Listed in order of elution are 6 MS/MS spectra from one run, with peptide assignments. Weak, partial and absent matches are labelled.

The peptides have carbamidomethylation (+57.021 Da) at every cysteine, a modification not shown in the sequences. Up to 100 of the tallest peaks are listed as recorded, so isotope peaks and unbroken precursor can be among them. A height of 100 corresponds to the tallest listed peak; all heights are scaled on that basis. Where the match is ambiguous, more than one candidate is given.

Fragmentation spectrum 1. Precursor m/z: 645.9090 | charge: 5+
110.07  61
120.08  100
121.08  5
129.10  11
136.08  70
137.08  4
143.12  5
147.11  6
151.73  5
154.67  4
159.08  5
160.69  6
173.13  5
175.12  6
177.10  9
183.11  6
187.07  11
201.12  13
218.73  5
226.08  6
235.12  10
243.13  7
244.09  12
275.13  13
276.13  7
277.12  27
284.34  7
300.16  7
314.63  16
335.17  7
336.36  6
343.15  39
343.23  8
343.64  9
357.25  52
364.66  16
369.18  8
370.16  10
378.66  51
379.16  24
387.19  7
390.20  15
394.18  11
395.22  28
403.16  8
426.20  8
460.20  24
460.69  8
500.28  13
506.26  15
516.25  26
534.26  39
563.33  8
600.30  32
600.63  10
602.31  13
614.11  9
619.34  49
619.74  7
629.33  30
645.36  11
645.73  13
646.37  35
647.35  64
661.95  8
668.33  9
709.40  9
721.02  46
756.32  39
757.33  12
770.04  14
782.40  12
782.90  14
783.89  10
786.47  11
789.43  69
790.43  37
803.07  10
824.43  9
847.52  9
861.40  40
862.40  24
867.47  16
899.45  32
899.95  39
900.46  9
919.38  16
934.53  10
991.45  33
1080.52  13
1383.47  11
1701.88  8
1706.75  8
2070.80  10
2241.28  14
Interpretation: HHHTDGAYFGTGFPHMLFM[Oxidation]VHPEYRPK [0.55]; else HHHTDGAYFGTGFPHM[Oxidation]LFMVHPEYRPK [0.35]
Localization is not certain.
Labelled peaks (top candidate):
110.07  imm H
120.08  imm F
121.08  imm F isotope
129.10  y_1-18
136.08  imm Y
137.08  imm Y isotope
147.11  y_1
159.08  int. GT
235.12  int. PH
244.09  int. DGA
275.13  b_2
314.63  b_5^2+
343.15  b_6^2+
343.64  b_6^2+ isotope
378.66  b_7^2+
379.16  b_7^2+ isotope
394.18  b_3-18
395.22  y_6^2+
460.20  b_8^2+
563.33  y_4
756.32  b_7
757.33  b_7 isotope
782.40  y_12^2+
782.90  y_12^2+ isotope
789.43  y_6
790.43  y_6 isotope
899.45  y_14^2+
899.95  y_14^2+ isotope
900.46  y_14^2+ 2nd isotope
919.38  b_8
1080.52  y_18^2+

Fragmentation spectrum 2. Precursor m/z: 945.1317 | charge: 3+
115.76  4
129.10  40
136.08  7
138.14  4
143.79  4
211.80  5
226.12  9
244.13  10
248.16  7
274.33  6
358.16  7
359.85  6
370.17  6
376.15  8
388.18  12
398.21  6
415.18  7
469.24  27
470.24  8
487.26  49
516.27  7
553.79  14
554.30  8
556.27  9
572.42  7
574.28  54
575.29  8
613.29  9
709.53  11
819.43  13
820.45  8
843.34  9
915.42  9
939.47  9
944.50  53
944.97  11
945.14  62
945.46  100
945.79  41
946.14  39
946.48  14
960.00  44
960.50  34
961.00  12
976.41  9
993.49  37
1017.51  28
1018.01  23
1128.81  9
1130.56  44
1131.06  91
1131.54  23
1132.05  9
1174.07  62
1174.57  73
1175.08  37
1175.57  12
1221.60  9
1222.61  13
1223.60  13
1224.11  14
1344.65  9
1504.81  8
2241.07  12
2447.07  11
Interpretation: GSDKVSPEN[Deamidated]GLEDVAIDLSSSARQETK [0.90]
Share of listed intensity explained: 61%
Labelled peaks:
129.10  y_1-18
244.13  b_5^2+
248.16  y_2
358.16  int. LED
370.17  b_4-18
388.18  b_4
415.18  int. EN[Deamidated]GL
469.24  b_5-18
470.24  b_5-18 isotope
487.26  b_5
553.79  y_10^2+
556.27  b_6-18
574.28  b_6
575.29  b_6 isotope
819.43  y_7
915.42  b_9
939.47  prec-17^3+
960.00  y_18^2+
960.50  y_18^2+ isotope
961.00  y_18^2+ 2nd isotope
993.49  y_9
1017.51  y_19^2+
1018.01  y_19^2+ isotope
1130.56  y_21^2+
1131.06  y_21^2+ isotope
1174.07  y_22^2+
1174.57  y_22^2+ isotope
1175.08  y_22^2+ 2nd isotope
1221.60  y_11
1222.61  y_11 isotope
1223.60  y_23^2+
1224.11  y_23^2+ isotope
1504.81  y_14

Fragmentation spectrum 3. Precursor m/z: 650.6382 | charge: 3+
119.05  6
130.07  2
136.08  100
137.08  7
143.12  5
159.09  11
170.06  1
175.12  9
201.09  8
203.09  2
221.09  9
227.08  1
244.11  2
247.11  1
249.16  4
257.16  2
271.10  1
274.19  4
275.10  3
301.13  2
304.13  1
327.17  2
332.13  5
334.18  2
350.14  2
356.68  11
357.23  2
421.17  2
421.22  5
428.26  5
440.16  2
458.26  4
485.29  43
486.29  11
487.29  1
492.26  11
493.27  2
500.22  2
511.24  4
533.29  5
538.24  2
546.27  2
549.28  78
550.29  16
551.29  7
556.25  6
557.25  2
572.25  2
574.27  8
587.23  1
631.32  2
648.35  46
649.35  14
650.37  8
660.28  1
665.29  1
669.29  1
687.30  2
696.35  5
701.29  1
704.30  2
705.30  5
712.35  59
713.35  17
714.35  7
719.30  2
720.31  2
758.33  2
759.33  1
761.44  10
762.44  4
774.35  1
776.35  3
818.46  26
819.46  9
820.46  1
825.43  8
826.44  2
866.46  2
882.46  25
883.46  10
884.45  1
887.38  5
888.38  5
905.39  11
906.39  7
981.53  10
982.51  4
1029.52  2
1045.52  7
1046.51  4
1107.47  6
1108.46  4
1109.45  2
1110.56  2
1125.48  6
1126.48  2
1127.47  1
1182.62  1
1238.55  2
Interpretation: WGGSSVMAEYGLYGAM[Oxidation]VR [0.99]
Share of listed intensity explained: 86%
Labelled peaks:
136.08  imm Y
137.08  imm Y isotope
159.09  imm W
175.12  y_1
201.09  int. AE
203.09  int. MA
221.09  int. YG
244.11  b_2
257.16  y_2-17
274.19  y_2
301.13  b_3
332.13  int. MAE
334.18  int. YGL
350.14  int. EYG
356.68  y_6^2+
357.23  y_3-64
421.17  int. AEYG
421.22  y_3
428.26  y_4-64
485.29  y_5-64
486.29  y_5-64 isotope
487.29  y_5-64 2nd isotope
492.26  y_4
493.27  y_4 isotope
546.27  a_6
549.28  y_5
550.29  y_5 isotope
551.29  y_5 2nd isotope
556.25  b_6-18
557.25  b_6-18 isotope
574.27  b_6
648.35  y_6-64
649.35  y_6-64 isotope
687.30  b_7-18
705.30  b_7
712.35  y_6
713.35  y_6 isotope
714.35  y_6 2nd isotope
758.33  b_8-18
761.44  y_7-64
762.44  y_7-64 isotope
776.35  b_8
818.46  y_8-64
819.46  y_8-64 isotope
820.46  y_8-64 2nd isotope
825.43  y_7
826.44  y_7 isotope
882.46  y_8
883.46  y_8 isotope
884.45  y_8 2nd isotope
887.38  b_9-18
888.38  b_9-18 isotope
905.39  b_9
906.39  b_9 isotope
1045.52  y_9
1107.47  b_11-18
1110.56  y_10-64
1125.48  b_11
1126.48  b_11 isotope
1238.55  b_12

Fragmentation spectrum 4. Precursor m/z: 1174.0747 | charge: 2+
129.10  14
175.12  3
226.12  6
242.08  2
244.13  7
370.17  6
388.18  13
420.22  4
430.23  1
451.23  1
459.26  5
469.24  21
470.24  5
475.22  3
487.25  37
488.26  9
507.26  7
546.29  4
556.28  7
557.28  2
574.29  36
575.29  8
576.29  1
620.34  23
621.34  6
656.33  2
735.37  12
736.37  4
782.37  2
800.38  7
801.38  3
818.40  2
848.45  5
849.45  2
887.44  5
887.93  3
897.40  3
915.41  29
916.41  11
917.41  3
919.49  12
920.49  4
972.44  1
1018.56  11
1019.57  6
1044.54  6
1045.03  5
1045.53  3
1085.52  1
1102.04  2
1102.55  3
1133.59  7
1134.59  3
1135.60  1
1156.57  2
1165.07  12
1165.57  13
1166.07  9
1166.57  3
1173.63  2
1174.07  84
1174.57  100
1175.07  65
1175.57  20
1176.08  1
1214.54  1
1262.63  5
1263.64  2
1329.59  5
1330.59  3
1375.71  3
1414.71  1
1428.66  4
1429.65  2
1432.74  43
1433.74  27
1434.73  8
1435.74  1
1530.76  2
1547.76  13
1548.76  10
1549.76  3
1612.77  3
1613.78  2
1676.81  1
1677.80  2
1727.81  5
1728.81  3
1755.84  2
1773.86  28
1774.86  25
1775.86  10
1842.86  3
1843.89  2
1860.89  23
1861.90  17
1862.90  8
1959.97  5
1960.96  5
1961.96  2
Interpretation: GSDKVSPEN[Deamidated]GLEDVAIDLSSSAR [0.99]
Share of listed intensity explained: 94%
Labelled peaks:
175.12  y_1
242.08  b_3-18
244.13  int. DK
370.17  b_4-18
388.18  b_4
420.22  y_4
430.23  int. SDKV
459.26  a_5
469.24  b_5-18
470.24  b_5-18 isotope
487.25  b_5
488.26  b_5 isotope
507.26  y_5
546.29  a_6
556.28  b_6-18
557.28  b_6-18 isotope
574.29  b_6
575.29  b_6 isotope
576.29  b_6 2nd isotope
620.34  y_6
621.34  y_6 isotope
735.37  y_7
736.37  y_7 isotope
782.37  b_8-18
800.38  b_8
801.38  b_8 isotope
848.45  y_8
849.45  y_8 isotope
887.44  y_17^2+
887.93  y_17^2+ isotope
897.40  b_9-18
915.41  b_9
916.41  b_9 isotope
917.41  b_9 2nd isotope
919.49  y_9
920.49  y_9 isotope
972.44  b_10
1018.56  y_10
1019.57  y_10 isotope
1044.54  y_20^2+
1085.52  b_11
1102.04  y_21^2+
1102.55  y_21^2+ isotope
1133.59  y_11
1134.59  y_11 isotope
1135.60  y_11 2nd isotope
1165.07  prec-18^2+
1165.57  prec-18^2+ isotope
1166.07  prec-18^2+ 2nd isotope
1166.57  prec-18^2+ 3rd isotope
1174.07  prec^2+
1174.57  prec^2+ isotope
1175.07  prec^2+ 2nd isotope
1175.57  prec^2+ 3rd isotope
1262.63  y_12
1263.64  y_12 isotope
1329.59  b_13
1330.59  b_13 isotope
1375.71  y_13
1428.66  b_14
1432.74  y_14
1433.74  y_14 isotope
1434.73  y_14 2nd isotope
1435.74  y_14 3rd isotope
1547.76  y_15
1548.76  y_15 isotope
1549.76  y_15 2nd isotope
1612.77  b_16
1613.78  b_16 isotope
1676.81  y_16
1727.81  b_17
1728.81  b_17 isotope
1755.84  y_17-18
1773.86  y_17
1774.86  y_17 isotope
1775.86  y_17 2nd isotope
1842.86  y_18-18
1860.89  y_18
1861.90  y_18 isotope
1862.90  y_18 2nd isotope
1959.97  y_19

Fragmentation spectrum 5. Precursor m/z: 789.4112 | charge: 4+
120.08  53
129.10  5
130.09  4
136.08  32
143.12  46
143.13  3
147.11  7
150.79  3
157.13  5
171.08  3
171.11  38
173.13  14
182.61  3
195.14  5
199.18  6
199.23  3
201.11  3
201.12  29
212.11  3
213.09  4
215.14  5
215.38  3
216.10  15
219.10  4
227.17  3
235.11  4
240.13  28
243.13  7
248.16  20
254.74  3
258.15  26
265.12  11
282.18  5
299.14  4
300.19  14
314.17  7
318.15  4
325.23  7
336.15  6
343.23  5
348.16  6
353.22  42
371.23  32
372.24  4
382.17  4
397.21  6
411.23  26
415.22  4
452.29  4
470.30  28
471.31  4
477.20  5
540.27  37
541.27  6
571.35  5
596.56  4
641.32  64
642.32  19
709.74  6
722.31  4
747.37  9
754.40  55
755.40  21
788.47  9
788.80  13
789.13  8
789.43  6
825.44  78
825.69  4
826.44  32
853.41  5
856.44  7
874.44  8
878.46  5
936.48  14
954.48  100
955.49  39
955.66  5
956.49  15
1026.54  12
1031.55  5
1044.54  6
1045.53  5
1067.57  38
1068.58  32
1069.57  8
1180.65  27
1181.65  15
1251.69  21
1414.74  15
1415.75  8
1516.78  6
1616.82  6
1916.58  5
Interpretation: AVSLVTDSTSTFLSQTTYALIEAITEYTK with an M+1 precursor [0.90]
Share of listed intensity explained: 85%
Labelled peaks:
120.08  imm F
129.10  y_1-18
130.09  y_1-17
136.08  imm Y
143.12  a_2
147.11  y_1
171.11  b_2
173.13  int. SL-28
199.18  int. LI-28
201.12  int. SL
215.14  int. IT
216.10  int. SQ
227.17  int. LI
235.11  int. YA
240.13  b_3-18
243.13  int. IE
248.16  y_2
258.15  b_3
265.12  int. TY
282.18  int. VSL-18
300.19  int. VSL
314.17  int. IEA
336.15  int. STF
343.23  a_4
353.22  b_4-18
371.23  b_4
372.24  b_4 isotope
411.23  y_3
452.29  b_5-18
470.30  b_5
471.31  b_5 isotope
540.27  y_4
541.27  y_4 isotope
571.35  b_6
641.32  y_5
642.32  y_5 isotope
754.40  y_6
755.40  y_6 isotope
825.44  y_7
826.44  y_7 isotope
856.44  b_9-18
936.48  y_8-18
954.48  y_8
955.49  y_8 isotope
956.49  y_8 2nd isotope
1067.57  y_9
1068.58  y_9 isotope
1069.57  y_9 2nd isotope
1180.65  y_10
1181.65  y_10 isotope
1251.69  y_11
1414.74  y_12
1415.75  y_12 isotope

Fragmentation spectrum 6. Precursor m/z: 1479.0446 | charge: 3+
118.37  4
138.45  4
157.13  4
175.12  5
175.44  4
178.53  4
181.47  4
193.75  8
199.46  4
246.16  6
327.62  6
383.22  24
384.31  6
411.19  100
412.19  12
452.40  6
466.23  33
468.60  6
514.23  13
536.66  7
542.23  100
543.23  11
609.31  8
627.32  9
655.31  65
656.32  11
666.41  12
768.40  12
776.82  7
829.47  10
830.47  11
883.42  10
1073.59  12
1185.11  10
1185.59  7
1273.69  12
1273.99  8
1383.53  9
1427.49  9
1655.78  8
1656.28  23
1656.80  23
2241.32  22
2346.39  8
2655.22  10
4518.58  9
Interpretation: [Gln->pyro-Glu]-QALDMILDLEPDEELEDNPNQSDLIEQAAEMLYGLIHAR [0.90]
Share of listed intensity explained: 67%
Labelled peaks:
175.12  y_1
246.16  y_2
383.22  y_3
411.19  b_4
412.19  b_4 isotope
514.23  a_5
542.23  b_5
543.23  b_5 isotope
627.32  a_6
655.31  b_6
656.32  b_6 isotope
666.41  y_6
768.40  b_7
829.47  y_7
883.42  b_8
1073.59  y_9
1185.11  y_21^2+
1273.69  y_11
1655.78  y_29^2+
1656.28  y_29^2+ isotope

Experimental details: The sample comes from Homo sapiens. The digestion used trypsin. Dissociation method: HCD.